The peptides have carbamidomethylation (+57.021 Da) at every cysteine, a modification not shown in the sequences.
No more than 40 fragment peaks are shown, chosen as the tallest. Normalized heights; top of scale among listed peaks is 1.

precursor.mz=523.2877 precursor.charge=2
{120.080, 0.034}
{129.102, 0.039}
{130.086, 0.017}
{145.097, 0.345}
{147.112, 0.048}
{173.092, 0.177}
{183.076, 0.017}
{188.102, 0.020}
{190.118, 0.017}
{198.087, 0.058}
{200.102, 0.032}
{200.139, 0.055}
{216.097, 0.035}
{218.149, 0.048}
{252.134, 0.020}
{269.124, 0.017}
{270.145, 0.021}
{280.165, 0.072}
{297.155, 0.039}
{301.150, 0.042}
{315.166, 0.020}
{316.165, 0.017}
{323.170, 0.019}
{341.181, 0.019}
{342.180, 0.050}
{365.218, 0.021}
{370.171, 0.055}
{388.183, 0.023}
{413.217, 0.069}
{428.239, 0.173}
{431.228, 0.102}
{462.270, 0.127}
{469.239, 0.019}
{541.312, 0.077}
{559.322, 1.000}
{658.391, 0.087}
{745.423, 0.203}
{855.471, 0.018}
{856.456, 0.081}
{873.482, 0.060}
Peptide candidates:
  TAQSVPPFAK (very strong)
Mods: none
Chemical formula: C48H76N12O14
Monoisotopic mass: 1044.5604 Da
Precursor error: +0.4 ppm
Backbone bonds with an ion: 8 of 9
Residues the ladder does not order: T1-A2
Assignments: 120.080 is immonium F, 129.102 is y1-18, 130.086 is y1-17, 145.097 is a2, 147.112 is y1, 173.092 is b2, 188.102 is int(QS-28), 198.087 is int(QS-18), 200.102 is int(AQ), 200.139 is y2-18, 216.097 is int(QS), 218.149 is y2, 280.165 is y5^2, 297.155 is int(QSV-18), 301.150 is b3, 315.166 is int(QSV), 316.165 is int(PFA), 342.180 is int(PPF), 365.218 is y3, 370.171 is b4-18, 388.183 is b4, 413.217 is int(PPFA), 428.239 is y8-18^2, 462.270 is y4, 469.239 is b5-18, 559.322 is y5, 658.391 is y6, 745.423 is y7, 855.471 is y8-18, 856.456 is y8-17, 873.482 is y8

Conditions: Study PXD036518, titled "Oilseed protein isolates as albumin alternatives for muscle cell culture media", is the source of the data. Conditions of this sample: organism: Brassica napus; material: rapeseed protein isolate; extract: alkaline extraction, acid precipitation, soluble at pH 7.2, ultrafiltration 3 kDa. Digestion enzyme: trypsin. Precursors were fragmented using HCD; instrument: Orbitrap Exploris 480.